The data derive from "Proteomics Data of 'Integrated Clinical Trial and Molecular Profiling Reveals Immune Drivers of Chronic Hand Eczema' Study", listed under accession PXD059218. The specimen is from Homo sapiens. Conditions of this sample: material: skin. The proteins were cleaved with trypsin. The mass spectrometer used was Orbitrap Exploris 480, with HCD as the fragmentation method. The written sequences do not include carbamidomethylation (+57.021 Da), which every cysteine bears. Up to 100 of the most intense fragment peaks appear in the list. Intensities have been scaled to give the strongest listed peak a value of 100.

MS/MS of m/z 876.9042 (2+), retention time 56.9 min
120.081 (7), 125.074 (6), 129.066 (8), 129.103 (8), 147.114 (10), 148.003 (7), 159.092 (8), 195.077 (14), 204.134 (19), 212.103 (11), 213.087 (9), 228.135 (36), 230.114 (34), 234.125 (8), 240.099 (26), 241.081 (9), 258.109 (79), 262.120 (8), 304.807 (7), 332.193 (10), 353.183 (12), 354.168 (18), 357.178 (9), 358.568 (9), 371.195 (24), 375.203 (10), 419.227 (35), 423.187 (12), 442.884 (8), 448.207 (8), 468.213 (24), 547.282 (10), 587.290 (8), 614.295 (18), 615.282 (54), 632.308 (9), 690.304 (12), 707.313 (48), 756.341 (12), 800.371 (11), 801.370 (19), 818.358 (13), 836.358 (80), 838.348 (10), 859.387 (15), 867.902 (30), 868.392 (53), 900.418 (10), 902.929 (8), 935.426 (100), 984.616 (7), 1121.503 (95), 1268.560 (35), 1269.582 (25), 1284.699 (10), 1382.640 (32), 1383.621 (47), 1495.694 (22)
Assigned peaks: Imm-F at 120.081, y1-H2O at 129.103, y1 at 147.114, Imm-W at 159.092, y2 at 204.134, int IN at 228.135, a2 at 230.114, int NF-CO at 234.125, b2-H2O at 240.099, b2-NH3 at 241.081, b2 at 258.109, int NF at 262.120, y3 at 332.193, b3-H2O at 353.183, b3-NH3 at 354.168, int EIN at 357.178, b3 at 371.195, int INF at 375.203, y4 at 419.227, y8^2 at 468.213, y5 at 547.282, b5-H2O at 614.295, b5-NH3 at 615.282, b5 at 632.308, y6 at 707.313, b6-H2O at 800.371, b6-NH3 at 801.370, y7-H2O at 818.358, y7 at 836.358, prec-H2O^2 at 867.902, prec-NH3^2 at 868.392, b7-NH3 at 900.418, y8 at 935.426, y9 at 1121.503, y10 at 1268.560, y11 at 1382.640, y12 at 1495.694
Ranking:
  QEINFWVECQSQGK: confident, 99%
Modified residues: only the fixed ones
Chemical formula: C76H113N21O25S
Precursor mass error: +0.1 ppm
Protein: Serpin B12 (SERPINB12, Q96P63)